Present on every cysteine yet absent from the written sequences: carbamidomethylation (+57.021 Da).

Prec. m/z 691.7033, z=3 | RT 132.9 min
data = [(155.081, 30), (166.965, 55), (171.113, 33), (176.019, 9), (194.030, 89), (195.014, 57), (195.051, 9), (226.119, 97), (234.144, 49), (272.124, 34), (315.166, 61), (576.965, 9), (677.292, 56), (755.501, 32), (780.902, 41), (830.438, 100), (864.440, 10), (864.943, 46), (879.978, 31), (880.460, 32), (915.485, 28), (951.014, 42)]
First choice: ATAAVVAELKNLSKPCADSK
Posterior probability: 0.90
Also possible: none close
Modified residues: only the fixed ones; Calculated mass: 2072.0936 Da; Precursor mass error: -2.7 ppm; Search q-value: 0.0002; Residues whose order the peaks leave open: A1-T2, A7-K14, P15-D18, S19-K20
Matched peaks:
| m/z | ion |
|---|---|
| 155.08 | b2-H2O+ |
| 171.11 | AV internal |
| 226.12 | b3-H2O+ |
| 234.14 | y2+ |
| 315.17 | b4+ |
| 677.29 | y6+ |
| 780.90 | y14++ |
| 830.44 | y15++ |
| 879.98 | y16++ |
| 915.49 | y17++ |
| 951.01 | y18++ |

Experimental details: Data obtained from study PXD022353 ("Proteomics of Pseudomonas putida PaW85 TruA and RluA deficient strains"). The sample is from Pseudomonas putida KT2440. Sample details: strain: PaW85 (KT2440 isogenic); material: whole cells; genotype: rluA deletion; medium: M9 glucose + casamino acids; time: mid-log phase. The protein sample was treated with trypsin for digestion. The instrument used was LTQ Orbitrap XL.